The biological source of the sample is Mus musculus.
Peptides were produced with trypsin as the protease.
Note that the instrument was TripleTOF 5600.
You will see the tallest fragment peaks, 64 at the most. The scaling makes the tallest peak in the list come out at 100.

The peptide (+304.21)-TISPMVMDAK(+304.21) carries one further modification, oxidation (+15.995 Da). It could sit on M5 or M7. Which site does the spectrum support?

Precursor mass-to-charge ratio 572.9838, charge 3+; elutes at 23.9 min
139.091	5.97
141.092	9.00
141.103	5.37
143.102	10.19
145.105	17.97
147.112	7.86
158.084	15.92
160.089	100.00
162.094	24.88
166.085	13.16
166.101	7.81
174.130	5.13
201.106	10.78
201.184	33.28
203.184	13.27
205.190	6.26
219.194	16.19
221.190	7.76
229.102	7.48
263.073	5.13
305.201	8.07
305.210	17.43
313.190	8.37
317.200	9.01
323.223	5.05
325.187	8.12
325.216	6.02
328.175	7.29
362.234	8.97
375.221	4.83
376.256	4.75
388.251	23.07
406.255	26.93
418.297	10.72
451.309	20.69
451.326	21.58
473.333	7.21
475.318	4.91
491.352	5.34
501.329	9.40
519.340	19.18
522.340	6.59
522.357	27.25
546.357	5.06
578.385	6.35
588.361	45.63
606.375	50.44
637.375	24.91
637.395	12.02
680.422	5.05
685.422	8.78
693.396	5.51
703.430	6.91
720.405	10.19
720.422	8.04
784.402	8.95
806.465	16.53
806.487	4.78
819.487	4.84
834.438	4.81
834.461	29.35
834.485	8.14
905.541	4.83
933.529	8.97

It is on M7, making the peptide (+304.21)-TISPMVM(+15.99)DAK(+304.21). With the modification on M7 there is a fit to y4 at 784.402, b5 at 834.461 and b6 at 933.529; with it on M5 there is not.

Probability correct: 0.99
Fragment assignments: 451.326 is y1, 522.357 is y2, 637.375 is y3, 784.402 is y4, 406.255 is b1, 519.340 is b2, 606.375 is b3, 703.430 is b4, 834.461 is b5, 933.529 is b6, 501.329 is b2-H2O, 588.361 is b3-H2O, 685.422 is b4-H2O, 491.352 is a2, 578.385 is a3, 806.465 is a5, 905.541 is a6, 305.210 is intact tag